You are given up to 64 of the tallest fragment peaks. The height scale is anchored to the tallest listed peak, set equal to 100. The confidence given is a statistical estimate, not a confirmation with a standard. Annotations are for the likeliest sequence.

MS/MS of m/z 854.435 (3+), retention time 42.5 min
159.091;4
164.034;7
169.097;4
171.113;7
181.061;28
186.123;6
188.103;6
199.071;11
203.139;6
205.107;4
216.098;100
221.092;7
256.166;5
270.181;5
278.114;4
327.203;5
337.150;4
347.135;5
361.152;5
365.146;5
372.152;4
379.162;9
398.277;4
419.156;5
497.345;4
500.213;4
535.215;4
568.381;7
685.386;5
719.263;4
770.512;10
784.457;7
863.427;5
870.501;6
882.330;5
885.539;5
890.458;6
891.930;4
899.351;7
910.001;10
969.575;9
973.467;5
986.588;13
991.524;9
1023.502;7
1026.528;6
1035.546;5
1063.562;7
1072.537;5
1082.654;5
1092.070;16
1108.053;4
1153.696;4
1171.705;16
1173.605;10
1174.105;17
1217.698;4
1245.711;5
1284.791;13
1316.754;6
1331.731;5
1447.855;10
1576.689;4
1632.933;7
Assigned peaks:
- y2 +AI, 203.139
- y8, 770.512
- y9 +D, 885.539
- y10 +T, 986.588
- y11 +K[Carbamidomethyl], 1171.705
- y12 +L, 1284.791
- y13 +Y, 1447.855
- y15 +NA, 1632.933
- y17++ +GE, 910.001
- y20++ +GSY, 1063.562
- y21++ +G, 1092.070
- y22++ +Y, 1173.605
- b2 +SQ, 216.098
- b3 +Y, 379.162
- y11-H2O, 1153.696
- y19-NH3++, 1026.528
- b2-NH3, 199.071
- b3-H2O, 361.152
- b4-NH3, 419.156
- a2, 188.103
- int LG, 171.113
- int YG, 221.092
- int GVV, 256.166
- int LGV, 270.181
- int YGG, 278.114
- int GVVA, 327.203
- int YGGS, 365.146
- int GENA, 372.152
- int KLGV, 398.277
- y22++ isotope, 1174.105
Proposed sequence: SQYGGSYGENAYLK[Carbamidomethyl]TDAKLGVVAI
Chance of being right: 90%
Other possibilities: nothing close
Elemental formula: C114H177N29O38
Calculated monoisotopic mass: 2560.2809 Da
Explained intensity: 62%
Neutral mass: 2560.283 Da
Order not fixed by the main ion series: S1-Q2, G5-Y7, G8-E9, N10-A11, A17-V22, A23-I24

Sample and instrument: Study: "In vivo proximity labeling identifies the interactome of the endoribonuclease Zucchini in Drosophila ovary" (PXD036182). Biological source: Drosophila melanogaster. Sample conditions: material: ovary; extract: streptavidin-enriched biotinylated peptides. The proteins underwent trypsin digestion. Fragment spectra were generated by HCD and measured on Orbitrap Eclipse.